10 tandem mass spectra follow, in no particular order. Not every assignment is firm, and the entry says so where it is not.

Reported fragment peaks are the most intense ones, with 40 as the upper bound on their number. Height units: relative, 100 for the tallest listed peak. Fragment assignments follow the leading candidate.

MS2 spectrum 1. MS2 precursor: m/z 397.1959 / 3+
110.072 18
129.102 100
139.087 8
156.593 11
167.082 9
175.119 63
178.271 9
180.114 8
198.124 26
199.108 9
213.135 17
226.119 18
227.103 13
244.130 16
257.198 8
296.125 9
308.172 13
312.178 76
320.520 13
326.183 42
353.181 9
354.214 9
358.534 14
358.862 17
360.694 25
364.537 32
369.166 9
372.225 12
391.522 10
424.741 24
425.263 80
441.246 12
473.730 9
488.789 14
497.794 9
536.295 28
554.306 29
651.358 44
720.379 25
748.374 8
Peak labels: no ion series assigned
Sequence: unidentified

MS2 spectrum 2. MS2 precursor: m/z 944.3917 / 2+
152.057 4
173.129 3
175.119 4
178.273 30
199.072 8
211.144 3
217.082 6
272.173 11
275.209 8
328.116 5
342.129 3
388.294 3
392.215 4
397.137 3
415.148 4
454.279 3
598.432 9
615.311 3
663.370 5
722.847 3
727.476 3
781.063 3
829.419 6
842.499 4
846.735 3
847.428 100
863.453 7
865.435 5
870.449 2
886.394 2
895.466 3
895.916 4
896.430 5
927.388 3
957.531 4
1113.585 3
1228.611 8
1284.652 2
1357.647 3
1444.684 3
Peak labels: 199.07 (b2-18), 217.08 (b2), 275.21 (y2), 328.12 (b3-18), 342.13 (int. DEP), 388.29 (y3), 415.15 (b4-18), 598.43 (y5), 722.85 (y13-98^2), 727.48 (y6), 842.50 (y7), 957.53 (y8), 1113.59 (y10-98), 1228.61 (y11-98), 1357.65 (y12-98), 1444.68 (y13-98)
Sequence: ESESEDS[Phospho]SDDEPLIKK (0.45); alternatively ESESEDSS[Phospho]DDEPLIKK (0.40); alternatively ESES[Phospho]EDSSDDEPLIKK (0.15)
Too few site-determining ions to place the modification firmly.

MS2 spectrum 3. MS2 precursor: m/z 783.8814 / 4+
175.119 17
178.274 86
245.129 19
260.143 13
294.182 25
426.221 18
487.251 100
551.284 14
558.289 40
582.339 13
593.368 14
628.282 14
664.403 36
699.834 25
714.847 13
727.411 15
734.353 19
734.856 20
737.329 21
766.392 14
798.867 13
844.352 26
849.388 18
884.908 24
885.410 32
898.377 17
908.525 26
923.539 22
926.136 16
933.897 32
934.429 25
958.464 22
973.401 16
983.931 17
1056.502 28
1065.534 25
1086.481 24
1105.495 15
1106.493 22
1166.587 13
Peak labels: 175.12 (y1), 245.13 (int. PF), 260.14 (b2), 294.18 (int. PPV), 426.22 (y3), 593.37 (int. PPVLSV), 628.28 (y5), 699.83 (y12^2), 734.35 (y13-98^2), 734.86 (y13-98^2 13C), 737.33 (y19^3), 798.87 (y14-98^2), 844.35 (y7), 849.39 (y15-98^2), 884.91 (y16-98^2), 885.41 (y16-98^2 13C), 898.38 (y15^2), 923.54 (b9), 933.90 (y16^2), 958.46 (y26^3), 973.40 (y8), 1056.50 (y19-98^2), 1086.48 (y9), 1105.50 (y19^2)
Sequence: MKPPVLSVAPFVATES[Phospho]PSKLESESDNHR (0.95)
Molecular formula: C133H215N36O47PS
Monoisotopic mass: 3131.4999 Da
Backbone bonds with an ion: 11 of 27

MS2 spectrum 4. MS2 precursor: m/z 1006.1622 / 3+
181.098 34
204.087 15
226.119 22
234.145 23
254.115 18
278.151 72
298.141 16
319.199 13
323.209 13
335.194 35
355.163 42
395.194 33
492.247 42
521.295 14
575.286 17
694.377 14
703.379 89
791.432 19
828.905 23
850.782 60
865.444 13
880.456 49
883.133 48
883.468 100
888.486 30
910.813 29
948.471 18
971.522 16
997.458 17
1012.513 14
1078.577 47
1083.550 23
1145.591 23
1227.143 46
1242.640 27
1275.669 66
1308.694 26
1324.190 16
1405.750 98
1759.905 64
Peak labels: no ion series assigned
Sequence: no confident match

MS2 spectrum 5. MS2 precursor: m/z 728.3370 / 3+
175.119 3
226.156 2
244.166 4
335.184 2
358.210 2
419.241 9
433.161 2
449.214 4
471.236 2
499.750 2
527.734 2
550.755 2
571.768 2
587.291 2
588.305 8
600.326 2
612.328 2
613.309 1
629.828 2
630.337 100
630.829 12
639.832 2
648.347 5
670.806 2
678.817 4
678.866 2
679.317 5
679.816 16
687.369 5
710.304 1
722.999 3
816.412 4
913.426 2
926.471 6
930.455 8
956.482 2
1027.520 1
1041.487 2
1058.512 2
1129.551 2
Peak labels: 226.16 (y2-18), 244.17 (y2), 335.18 (y6-18^2), 358.21 (y3), 527.73 (b9^2), 588.31 (y5), 687.37 (y6), 816.41 (y7), 930.46 (y8), 956.48 (b9-98), 1027.52 (b10-98), 1041.49 (y9-17), 1058.51 (y9), 1129.55 (y10)
Sequence: S[Phospho]TDRKSAVEAQNEVTENPK (0.60); alternatively STDRKS[Phospho]AVEAQNEVTENPK (0.30); alternatively ST[Phospho]DRKSAVEAQNEVTENPK (0.10)
Too few site-determining ions to place the modification firmly.

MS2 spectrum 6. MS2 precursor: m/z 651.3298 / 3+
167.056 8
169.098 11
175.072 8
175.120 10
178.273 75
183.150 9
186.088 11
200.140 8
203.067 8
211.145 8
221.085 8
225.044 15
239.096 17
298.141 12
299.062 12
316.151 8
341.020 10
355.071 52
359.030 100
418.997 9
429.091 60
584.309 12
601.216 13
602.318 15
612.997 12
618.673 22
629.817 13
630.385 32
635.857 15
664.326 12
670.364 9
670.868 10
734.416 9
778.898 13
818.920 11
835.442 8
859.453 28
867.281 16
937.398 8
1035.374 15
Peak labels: no ion series assigned
Sequence: no peptide assigned

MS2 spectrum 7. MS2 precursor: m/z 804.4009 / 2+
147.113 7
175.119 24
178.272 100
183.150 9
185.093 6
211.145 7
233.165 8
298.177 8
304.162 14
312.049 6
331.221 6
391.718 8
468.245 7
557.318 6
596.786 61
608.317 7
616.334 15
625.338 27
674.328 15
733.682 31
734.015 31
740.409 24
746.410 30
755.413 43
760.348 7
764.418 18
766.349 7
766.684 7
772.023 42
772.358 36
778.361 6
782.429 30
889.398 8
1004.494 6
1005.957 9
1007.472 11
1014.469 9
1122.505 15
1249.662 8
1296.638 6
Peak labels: no ion series assigned
Sequence: no reliable match

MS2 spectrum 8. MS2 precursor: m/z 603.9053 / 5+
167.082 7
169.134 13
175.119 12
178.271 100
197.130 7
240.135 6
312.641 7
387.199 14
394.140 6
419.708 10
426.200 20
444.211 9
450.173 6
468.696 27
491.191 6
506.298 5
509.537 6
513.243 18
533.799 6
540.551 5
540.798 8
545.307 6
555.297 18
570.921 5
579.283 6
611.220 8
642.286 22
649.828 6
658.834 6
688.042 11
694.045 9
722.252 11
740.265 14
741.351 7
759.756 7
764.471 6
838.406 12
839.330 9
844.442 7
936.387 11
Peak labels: no ion series assigned
Sequence: no peptide assigned

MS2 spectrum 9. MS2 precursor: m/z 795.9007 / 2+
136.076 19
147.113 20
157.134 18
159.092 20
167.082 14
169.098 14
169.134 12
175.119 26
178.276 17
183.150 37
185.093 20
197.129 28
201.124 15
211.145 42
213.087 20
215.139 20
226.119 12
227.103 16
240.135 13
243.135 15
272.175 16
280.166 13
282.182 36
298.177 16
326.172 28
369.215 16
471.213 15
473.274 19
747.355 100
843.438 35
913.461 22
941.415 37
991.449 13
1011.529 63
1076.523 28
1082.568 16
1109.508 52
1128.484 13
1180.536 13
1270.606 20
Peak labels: no ion series assigned
Sequence: no confident match

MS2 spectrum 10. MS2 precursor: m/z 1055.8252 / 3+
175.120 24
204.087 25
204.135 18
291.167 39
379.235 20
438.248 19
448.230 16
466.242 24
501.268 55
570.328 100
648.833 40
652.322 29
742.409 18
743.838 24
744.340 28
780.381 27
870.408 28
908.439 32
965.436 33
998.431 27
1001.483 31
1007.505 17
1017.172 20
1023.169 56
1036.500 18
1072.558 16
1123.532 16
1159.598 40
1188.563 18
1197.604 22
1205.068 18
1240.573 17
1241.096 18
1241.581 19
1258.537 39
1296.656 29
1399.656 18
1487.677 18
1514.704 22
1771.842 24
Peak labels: 204.14 (y2), 291.17 (y3), 438.25 (a5), 448.23 (b5-18), 466.24 (b5), 570.33 (y6-98), 648.83 (y14-98^2), 652.32 (b6), 742.41 (y8-98), 780.38 (b7), 908.44 (b8), 1023.17 (parent-98^3), 1036.50 (b9), 1072.56 (y12-98), 1123.53 (b10), 1159.60 (y13-98), 1205.07 (b23-18^2), 1296.66 (y14-98), 1514.70 (b13), 1771.84 (b16)
Sequence: AAVSHWQQQSYLDSGIHSGATTTAPS[Phospho]LSGK (0.80); alternatively AAVSHWQQQSYLDSGIHSGATTT[Phospho]APSLSGK (0.10)
Too few site-determining ions to place the modification firmly.

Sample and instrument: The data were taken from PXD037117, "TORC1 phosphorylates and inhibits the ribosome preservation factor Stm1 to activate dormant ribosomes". Species in the dataset: Saccharomyces cerevisiae and Homo sapiens. Data acquired on Orbitrap Fusion Lumos.